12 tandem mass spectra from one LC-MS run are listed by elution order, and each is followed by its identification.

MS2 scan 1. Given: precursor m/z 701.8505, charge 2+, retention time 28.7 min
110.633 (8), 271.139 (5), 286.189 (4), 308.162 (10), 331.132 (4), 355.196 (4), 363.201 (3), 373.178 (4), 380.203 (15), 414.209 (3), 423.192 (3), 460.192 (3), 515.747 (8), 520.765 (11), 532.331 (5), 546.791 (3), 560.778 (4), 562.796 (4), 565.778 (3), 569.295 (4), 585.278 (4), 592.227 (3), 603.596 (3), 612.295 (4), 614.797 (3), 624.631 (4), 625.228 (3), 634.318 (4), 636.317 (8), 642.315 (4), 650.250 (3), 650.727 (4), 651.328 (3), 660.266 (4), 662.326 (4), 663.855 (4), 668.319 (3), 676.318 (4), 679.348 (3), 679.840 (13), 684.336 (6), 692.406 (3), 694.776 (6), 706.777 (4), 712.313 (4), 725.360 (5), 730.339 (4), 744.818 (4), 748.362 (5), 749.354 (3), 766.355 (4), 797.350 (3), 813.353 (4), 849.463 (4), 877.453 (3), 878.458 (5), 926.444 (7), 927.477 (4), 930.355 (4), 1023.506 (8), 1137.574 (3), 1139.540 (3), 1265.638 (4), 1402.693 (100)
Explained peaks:
y6	712.313
y7 +T	813.353
y8 +L	926.444
y9 +P	1023.506
y11 +KN	1265.638
b3 +HKN	380.203
b8	877.453
b9²⁺ +Y	520.765
precursor	1402.693
Possible sequences:
- HKNPLTGEYSEK 90%
Molecular formula: C61H95N17O21 | Monoisotopic mass: 1401.6888 Da | Precursor mass error: -1.7 ppm | Residues whose order the peaks leave open: K2-N3, G7-E8, S10-K12

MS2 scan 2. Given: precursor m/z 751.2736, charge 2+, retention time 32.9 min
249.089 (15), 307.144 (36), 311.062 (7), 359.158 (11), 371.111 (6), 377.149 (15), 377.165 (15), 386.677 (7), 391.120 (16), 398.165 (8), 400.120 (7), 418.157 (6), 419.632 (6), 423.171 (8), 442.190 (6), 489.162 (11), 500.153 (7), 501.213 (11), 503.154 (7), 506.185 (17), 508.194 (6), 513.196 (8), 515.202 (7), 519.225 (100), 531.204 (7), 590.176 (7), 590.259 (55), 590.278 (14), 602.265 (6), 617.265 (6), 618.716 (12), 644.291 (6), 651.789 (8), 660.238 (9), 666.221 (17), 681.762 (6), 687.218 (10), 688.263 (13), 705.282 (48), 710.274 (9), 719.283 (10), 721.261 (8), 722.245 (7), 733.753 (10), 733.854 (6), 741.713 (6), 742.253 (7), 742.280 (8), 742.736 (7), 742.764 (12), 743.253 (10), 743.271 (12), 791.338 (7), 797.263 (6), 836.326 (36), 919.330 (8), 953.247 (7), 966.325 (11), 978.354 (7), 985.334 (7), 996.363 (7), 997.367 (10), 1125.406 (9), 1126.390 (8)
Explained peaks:
y2 +C[+57.0215]K	307.144
y4 +PD	519.225
y5 +A	590.259
y6 +D	705.282
y7 +M	836.326
y8 +C[+57.0215]	996.363
y9 +E	1125.406
b2 +M[+15.9949]T	249.089
b3 +Q	377.149
b4 +E	506.185
b5 +C[+57.0215]	666.221
b6 +M	797.263
y4-H2O	501.213
y6-NH3	688.263
y8-H2O	978.354
y10-NH3²⁺	618.716
b4-CH4SO	442.190
b4-NH3	489.162
b8-CH4SO	919.330
precursor-H2O²⁺	742.280
precursor-NH3²⁺	742.764
TQE internal	359.158
precursor-NH3²⁺ isotope	743.271
Possible sequences:
- M[+15.9949]TQEC[+57.0215]MDAPDC[+57.0215]K 99%
Molecular formula: C56H92N16O24S4 | Monoisotopic mass: 1500.5353 Da | Precursor mass error: -1.8 ppm | Residues whose order the peaks leave open: M1-T2, P9-D10, C11-K12

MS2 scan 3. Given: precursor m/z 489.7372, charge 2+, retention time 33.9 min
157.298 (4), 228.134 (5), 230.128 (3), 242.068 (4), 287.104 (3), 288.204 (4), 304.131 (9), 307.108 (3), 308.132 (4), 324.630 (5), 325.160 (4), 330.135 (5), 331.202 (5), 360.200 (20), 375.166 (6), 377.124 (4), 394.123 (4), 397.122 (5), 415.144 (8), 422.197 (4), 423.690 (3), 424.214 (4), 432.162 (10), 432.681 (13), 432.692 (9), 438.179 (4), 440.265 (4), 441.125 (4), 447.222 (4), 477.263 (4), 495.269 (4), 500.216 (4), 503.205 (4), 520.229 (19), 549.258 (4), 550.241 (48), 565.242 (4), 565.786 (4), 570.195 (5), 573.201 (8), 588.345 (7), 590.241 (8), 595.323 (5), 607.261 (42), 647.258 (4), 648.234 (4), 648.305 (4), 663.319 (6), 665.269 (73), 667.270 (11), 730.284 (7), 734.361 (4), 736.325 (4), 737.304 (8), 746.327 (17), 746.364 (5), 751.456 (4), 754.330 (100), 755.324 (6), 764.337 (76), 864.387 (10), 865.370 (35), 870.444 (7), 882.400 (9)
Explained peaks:
y4	550.241
y5 +D	665.269
y6 +V	764.337
y3-NH3	432.162
y5-H2O	647.258
y5-NH3	648.234
y5-NH3²⁺	324.630
y6-H2O	746.327
Possible sequences:
- TLVDTNC[+57.0215]R 90%
Molecular formula: C38H67N13O15S | Monoisotopic mass: 977.4600 Da | Precursor mass error: -0.2 ppm | Residues whose order the peaks leave open: T1-L2, T5-R8

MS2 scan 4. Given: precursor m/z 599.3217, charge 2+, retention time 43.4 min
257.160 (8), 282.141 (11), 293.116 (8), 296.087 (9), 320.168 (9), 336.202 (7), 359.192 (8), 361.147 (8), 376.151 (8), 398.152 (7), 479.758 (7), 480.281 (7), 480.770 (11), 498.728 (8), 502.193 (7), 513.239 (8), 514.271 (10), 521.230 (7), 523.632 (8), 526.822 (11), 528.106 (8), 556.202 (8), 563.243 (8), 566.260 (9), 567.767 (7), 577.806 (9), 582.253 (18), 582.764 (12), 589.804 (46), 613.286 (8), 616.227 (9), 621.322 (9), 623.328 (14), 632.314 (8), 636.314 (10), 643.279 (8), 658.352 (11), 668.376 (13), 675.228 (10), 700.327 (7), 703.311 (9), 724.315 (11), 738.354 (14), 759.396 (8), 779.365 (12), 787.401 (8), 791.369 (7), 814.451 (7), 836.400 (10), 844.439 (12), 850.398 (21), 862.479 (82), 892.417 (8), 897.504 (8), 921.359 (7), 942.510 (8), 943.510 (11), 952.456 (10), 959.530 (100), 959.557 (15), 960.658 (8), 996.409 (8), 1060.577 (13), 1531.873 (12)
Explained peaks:
y8	862.479
y9 +P	959.530
y10 +T	1060.577
y2-NH3	257.160
y9-NH3	942.510
Possible sequences:
- HTPPSGSIFVR 90%
Molecular formula: C54H84N16O15 | Monoisotopic mass: 1196.6302 Da | Precursor mass error: -1.1 ppm | Residues whose order the peaks leave open: P4-R11

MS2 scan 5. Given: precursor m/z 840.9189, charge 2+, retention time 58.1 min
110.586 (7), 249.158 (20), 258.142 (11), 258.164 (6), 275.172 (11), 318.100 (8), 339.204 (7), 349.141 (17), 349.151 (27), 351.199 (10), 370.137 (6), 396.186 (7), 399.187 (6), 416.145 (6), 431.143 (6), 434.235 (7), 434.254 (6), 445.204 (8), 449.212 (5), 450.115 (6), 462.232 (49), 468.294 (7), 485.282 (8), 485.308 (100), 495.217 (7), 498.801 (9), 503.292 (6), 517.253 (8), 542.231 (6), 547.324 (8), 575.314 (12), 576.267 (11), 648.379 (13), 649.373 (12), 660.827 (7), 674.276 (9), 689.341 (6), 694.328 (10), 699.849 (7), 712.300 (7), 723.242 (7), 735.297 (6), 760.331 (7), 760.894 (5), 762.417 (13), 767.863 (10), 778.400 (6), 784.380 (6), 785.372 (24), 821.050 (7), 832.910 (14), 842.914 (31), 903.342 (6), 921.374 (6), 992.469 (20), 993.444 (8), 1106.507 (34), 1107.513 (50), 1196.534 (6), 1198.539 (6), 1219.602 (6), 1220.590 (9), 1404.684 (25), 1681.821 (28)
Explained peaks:
y2 +QK	275.172
y4 +PI	485.308
y5 +Y	648.379
y6 +N	762.417
y8 +DD	992.469
y9 +N	1106.507
y10 +I	1219.602
y12 +GQ	1404.684
y13²⁺ +Y	784.380
b4	462.232
b5 +I	575.314
b10	1196.534
y2-NH3	258.142
y12-NH3²⁺	694.328
b4-NH3	445.204
a2	249.158
a5	547.324
PIQ internal	339.204
YGQ internal	349.151
Possible sequences:
- IYGQINDDNYPIQK 99%
Molecular formula: C75H113N19O25 | Monoisotopic mass: 1679.8155 Da | Precursor mass error: +4.6 ppm | Residues whose order the peaks leave open: G3-Q4, P11-I12, Q13-K14

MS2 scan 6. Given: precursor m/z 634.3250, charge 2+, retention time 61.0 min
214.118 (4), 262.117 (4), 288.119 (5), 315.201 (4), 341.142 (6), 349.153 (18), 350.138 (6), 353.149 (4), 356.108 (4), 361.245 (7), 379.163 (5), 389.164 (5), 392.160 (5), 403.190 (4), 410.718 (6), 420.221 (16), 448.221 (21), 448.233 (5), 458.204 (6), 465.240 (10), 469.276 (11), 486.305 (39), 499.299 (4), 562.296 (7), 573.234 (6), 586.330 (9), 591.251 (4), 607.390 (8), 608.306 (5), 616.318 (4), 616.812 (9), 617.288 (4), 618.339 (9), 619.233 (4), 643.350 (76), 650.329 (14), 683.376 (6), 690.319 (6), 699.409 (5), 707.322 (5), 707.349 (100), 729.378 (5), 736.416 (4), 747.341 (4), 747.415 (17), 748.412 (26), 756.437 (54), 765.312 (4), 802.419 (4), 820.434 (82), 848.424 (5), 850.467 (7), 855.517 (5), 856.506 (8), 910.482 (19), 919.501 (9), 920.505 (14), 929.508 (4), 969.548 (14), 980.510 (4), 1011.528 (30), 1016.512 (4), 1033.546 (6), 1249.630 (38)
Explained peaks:
y5	650.329
y6 +G	707.349
y7 +I	820.434
y7²⁺	410.718
y8 +V	919.501
y9 +N	1033.546
b3 +SFN	349.153
b4 +V	448.221
y4-CH4SO	499.299
y5-CH4SO	586.330
y6-CH4SO	643.350
y6-NH3	690.319
y7-CH4SO	756.437
y7-H2O	802.419
y9-CH4SO	969.548
y9-NH3	1016.512
a4	420.221
Possible sequences:
- SFNVIGSM[+15.9949]QLR 99%
Molecular formula: C54H90N16O17S | Monoisotopic mass: 1266.6391 Da | Precursor mass error: -2.8 ppm | Residues whose order the peaks leave open: S1-F2, S7-R11

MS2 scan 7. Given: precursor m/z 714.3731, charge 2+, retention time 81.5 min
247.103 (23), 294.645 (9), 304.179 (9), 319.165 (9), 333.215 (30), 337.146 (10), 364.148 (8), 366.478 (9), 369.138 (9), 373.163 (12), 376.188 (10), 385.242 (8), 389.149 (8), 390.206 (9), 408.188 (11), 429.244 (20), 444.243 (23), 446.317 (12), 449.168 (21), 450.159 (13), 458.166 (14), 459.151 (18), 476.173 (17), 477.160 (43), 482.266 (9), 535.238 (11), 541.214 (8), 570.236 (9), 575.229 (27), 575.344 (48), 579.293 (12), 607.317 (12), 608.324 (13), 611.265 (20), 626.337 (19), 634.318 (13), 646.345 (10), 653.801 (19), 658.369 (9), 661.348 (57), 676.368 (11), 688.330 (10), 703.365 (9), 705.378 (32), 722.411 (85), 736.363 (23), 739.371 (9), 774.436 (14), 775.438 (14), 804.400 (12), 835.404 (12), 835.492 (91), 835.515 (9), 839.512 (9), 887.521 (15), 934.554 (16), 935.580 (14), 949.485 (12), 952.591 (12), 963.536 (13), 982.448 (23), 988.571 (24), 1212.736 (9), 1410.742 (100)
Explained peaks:
y3 +SVK	333.215
y5 +LE	575.344
y6 +F	722.411
y7 +L	835.492
y8 +V	934.554
y4-H2O	444.243
b3-H2O	389.149
b4-H2O	476.173
b4-NH3	477.160
b6-H2O	688.330
b7-H2O	835.404
b8-NH3	949.485
precursor-H2O²⁺	705.378
FLE internal	390.206
Possible sequences:
- QYDSVLFLESVK 90%
Molecular formula: C66H102N14O21 | Monoisotopic mass: 1426.7344 Da | Precursor mass error: -1.9 ppm | Residues whose order the peaks leave open: Q1-S4, L8-E9, S10-K12
Looks chimeric with: HIALGDEMDSSTLISLANEK/3 at m/z 715.36, with b7 736.363, y7 774.436, y8 887.521, y9 988.571

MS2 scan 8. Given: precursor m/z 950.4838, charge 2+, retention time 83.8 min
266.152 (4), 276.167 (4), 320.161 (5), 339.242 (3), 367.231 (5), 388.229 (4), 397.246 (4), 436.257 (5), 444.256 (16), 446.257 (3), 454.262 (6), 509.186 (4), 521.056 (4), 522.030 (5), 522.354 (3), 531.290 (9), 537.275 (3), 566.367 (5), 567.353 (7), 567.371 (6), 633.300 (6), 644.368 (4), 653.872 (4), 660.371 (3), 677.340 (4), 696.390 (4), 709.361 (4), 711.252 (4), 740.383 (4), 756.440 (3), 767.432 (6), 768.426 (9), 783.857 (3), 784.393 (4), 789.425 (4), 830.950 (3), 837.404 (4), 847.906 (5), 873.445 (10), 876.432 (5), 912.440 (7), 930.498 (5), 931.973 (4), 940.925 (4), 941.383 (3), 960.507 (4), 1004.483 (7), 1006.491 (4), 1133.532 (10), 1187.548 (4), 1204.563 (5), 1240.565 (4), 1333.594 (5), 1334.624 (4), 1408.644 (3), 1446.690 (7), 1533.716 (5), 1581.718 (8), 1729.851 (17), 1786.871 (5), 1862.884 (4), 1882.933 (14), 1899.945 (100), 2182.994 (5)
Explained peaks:
y2 +TR	276.167
y4 +PA	444.256
y5 +S	531.290
y6 +L	644.368
y8 +DN	873.445
y9 +M	1004.483
y10 +E	1133.532
y11 +A	1204.563
y12 +E	1333.594
y13 +L	1446.690
y14 +S	1533.716
y16 +PV	1729.851
y17 +G	1786.871
b4	367.231
b5 +S	454.262
b6 +L	567.353
b7 +E	696.390
b8 +A	767.432
y11-NH3	1187.548
b5-H2O	436.257
a4	339.242
precursor	1899.945
PVSL internal	397.246
Possible sequences:
- IGPVSLEAEMDNLSPATR 99%
Molecular formula: C80H134N22O29S | Monoisotopic mass: 1898.9408 Da | Precursor mass error: +6.5 ppm | Residues whose order the peaks leave open: P3-V4, D11-N12, P15-A16, T17-R18

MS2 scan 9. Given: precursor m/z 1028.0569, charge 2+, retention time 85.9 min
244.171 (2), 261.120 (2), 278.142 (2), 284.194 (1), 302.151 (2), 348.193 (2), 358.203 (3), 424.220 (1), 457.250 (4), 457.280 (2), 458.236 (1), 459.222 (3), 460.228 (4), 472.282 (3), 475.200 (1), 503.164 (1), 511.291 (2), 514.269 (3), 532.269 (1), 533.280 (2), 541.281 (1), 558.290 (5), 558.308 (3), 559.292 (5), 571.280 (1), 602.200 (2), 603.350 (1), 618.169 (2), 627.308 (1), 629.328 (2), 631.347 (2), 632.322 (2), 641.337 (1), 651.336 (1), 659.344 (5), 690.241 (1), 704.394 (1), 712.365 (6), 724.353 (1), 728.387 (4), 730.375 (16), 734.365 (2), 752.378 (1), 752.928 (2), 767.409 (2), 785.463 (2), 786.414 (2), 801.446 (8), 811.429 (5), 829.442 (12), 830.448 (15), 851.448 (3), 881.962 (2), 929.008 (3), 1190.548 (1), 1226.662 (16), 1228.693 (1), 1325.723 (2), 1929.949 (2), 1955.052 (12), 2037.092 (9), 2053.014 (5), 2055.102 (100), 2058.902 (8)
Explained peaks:
y3 +NPK	358.203
y4 +V	457.280
y11	1226.662
y12 +V	1325.723
y17²⁺	929.008
b4	459.222
b5 +V	558.290
b6 +T	659.344
b7 +A	730.375
b8 +V	829.442
b6-H2O	641.337
b7-H2O	712.365
b8-H2O	811.429
a6	631.347
a8	801.446
precursor	2055.102
PPYVTA internal	629.328
Possible sequences:
- TPPYVTAVPEIESITVNPK 90%
Molecular formula: C94H151N21O30 | Monoisotopic mass: 2054.0936 Da | Precursor mass error: +2.8 ppm | Residues whose order the peaks leave open: T1-P2, P3-Y4, P9-T15, N17-K19

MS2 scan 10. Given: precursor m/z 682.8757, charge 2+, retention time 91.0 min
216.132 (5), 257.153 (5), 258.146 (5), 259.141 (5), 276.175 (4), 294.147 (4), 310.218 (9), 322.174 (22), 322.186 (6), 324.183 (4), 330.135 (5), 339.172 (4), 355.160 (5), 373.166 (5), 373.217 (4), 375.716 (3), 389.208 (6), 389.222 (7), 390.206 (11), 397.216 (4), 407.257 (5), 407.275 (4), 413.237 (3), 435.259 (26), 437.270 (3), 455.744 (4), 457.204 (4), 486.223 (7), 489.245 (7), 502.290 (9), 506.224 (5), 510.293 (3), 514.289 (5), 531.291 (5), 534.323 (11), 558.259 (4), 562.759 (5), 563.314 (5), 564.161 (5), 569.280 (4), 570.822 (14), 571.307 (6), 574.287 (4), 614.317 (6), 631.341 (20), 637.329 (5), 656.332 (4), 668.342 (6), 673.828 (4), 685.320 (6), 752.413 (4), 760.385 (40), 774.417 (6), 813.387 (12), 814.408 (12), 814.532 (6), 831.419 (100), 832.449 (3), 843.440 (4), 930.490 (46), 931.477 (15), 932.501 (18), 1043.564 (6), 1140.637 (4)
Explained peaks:
y3 +NQK	389.208
y4 +L	502.290
y5 +E	631.341
y6 +E	760.385
y7 +A	831.419
y8 +V	930.490
y9 +I	1043.564
y10 +P	1140.637
y10²⁺	570.822
b3 +[-17.0265]-QLP	322.174
b4 +I	435.259
b5 +V	534.323
y2-NH3	258.146
y5-NH3	614.317
y7-NH3	814.408
IVAE internal	413.237
PIVAE internal	510.293
Possible sequences:
- [-17.0265]-QLPIVAEELNQK 99%
Molecular formula: C61H101N15O20 | Monoisotopic mass: 1363.7347 Da | Precursor mass error: +1.5 ppm | Residues whose order the peaks leave open: Q1-L2, N10-K12

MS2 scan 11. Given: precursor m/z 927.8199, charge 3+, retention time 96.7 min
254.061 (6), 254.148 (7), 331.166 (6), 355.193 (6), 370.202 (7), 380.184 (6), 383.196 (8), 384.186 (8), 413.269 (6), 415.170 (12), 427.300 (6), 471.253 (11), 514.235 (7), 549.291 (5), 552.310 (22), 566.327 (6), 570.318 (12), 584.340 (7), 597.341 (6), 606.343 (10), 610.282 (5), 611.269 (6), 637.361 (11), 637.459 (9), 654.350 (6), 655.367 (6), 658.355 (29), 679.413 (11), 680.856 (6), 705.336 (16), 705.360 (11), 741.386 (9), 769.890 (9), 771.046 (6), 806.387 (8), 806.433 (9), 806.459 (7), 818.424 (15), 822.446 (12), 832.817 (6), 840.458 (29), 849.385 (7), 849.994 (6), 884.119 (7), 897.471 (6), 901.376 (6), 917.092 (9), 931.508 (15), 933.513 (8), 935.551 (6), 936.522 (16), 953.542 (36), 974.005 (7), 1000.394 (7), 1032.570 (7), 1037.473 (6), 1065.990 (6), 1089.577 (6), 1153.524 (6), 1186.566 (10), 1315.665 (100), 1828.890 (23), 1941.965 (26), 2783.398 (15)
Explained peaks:
y6	705.336
y7 +I	818.424
y8 +I	931.508
y9 +T	1032.570
y10 +G	1089.577
y12 +PE	1315.665
y17	1828.890
y18 +L	1941.965
b4	370.202
b5 +T	471.253
b6 +V	570.318
b8 +GN	741.386
b9 +V	840.458
b10 +L	953.542
b6-H2O	552.310
b9-H2O	822.446
b10-NH3	936.522
PVG internal	254.148
Possible sequences:
- NAALTVGNVLPVGEMPEGTIISNVEEK 90%
Molecular formula: C120H201N31O42S | Monoisotopic mass: 2780.4266 Da | Precursor mass error: +4.0 ppm | Residues whose order the peaks leave open: N1-L4, G7-N8, P11-M15, P16-E17, S22-K27

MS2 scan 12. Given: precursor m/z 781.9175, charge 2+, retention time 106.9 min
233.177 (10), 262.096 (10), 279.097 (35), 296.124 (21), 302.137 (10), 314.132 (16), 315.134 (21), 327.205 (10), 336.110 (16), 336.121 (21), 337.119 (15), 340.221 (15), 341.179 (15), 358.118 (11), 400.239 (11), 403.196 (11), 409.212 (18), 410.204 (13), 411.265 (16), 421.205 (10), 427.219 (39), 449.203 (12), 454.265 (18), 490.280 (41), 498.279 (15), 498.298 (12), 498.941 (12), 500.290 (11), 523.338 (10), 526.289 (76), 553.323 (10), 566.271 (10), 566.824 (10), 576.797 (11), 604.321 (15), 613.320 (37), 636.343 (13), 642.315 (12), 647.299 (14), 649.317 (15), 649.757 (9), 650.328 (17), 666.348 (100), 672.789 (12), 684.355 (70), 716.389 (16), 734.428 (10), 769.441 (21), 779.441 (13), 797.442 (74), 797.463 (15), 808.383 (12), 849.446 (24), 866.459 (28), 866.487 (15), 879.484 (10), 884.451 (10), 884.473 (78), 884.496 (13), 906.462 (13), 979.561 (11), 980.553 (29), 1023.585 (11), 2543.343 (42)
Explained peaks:
y8	879.484
b3 +DPT	314.132
b4 +I	427.219
b5 +V	526.289
b6 +S	613.320
b7 +A	684.355
b8 +L	797.442
b9 +S	884.473
b3-H2O	296.124
b4-H2O	409.212
b7-H2O	666.348
b9-H2O	866.459
a8	769.441
YD internal	279.097
YDG internal	336.121
LYDG internal	449.203
Possible sequences:
- DPTIVSALSLYDGLV 99%
Molecular formula: C71H115N15O24 | Monoisotopic mass: 1561.8239 Da | Precursor mass error: -2.2 ppm | Residues whose order the peaks leave open: D1-T3, L10-V15

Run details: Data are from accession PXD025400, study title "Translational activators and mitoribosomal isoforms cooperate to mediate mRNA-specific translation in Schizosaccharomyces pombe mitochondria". Species sampled: Schizosaccharomyces pombe 927. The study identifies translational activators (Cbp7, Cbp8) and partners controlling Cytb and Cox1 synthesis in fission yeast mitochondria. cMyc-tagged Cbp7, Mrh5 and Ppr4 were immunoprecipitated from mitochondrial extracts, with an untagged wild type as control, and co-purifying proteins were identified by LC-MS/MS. Anti-cMyc immunoprecipitation from mitochondria (Mg2+), short SDS-PAGE migration, Coomassie staining, in-gel trypsin digestion; nanoElute C18 Aurora column 100 min gradient, timsTOF Pro PASEF DDA, m/z 100-1700. Experimental condition: material: mitochondria; extract: anti-cMyc immunoprecipitate. Peptides were generated by digestion with trypsin. The mass spectrometer was timsTOF Pro.